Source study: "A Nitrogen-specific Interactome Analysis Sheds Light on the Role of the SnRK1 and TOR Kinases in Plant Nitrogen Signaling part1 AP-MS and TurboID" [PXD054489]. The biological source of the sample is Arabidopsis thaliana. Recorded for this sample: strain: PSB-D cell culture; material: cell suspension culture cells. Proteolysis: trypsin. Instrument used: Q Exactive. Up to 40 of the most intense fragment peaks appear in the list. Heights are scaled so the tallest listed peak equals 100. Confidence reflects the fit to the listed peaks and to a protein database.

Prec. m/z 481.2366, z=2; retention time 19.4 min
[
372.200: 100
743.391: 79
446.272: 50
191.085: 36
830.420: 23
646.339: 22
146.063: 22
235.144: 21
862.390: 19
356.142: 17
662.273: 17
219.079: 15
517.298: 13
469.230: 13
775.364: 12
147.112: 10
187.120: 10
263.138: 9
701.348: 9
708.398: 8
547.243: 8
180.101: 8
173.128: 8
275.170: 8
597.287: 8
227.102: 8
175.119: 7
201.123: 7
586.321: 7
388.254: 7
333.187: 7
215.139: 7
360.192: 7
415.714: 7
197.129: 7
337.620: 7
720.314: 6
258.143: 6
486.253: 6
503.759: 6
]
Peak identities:
- 147.112: y1 +K
- 275.170: y2 +Q
- 388.254: y3 +I
- 517.298: y4 +E
- 646.339: y5 +E
- 743.391: y6 +P
- 372.200: y6++
- 830.420: y7 +S
- 415.714: y7++
- 219.079: b2 +MS
- 258.143: y2-NH3
- 191.085: a2
- 227.102: int PE
- 356.142: int PEE
- 469.230: int PEEI
- 597.287: int PEEIQ
Top hit: MSPEEIQK
P(correct): 99%
Monoisotopic mass: 960.4586 Da; Error: +0.0 ppm; Backbone bonds with an ion: 7 of 7; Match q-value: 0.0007; Neutral mass: 960.459 Da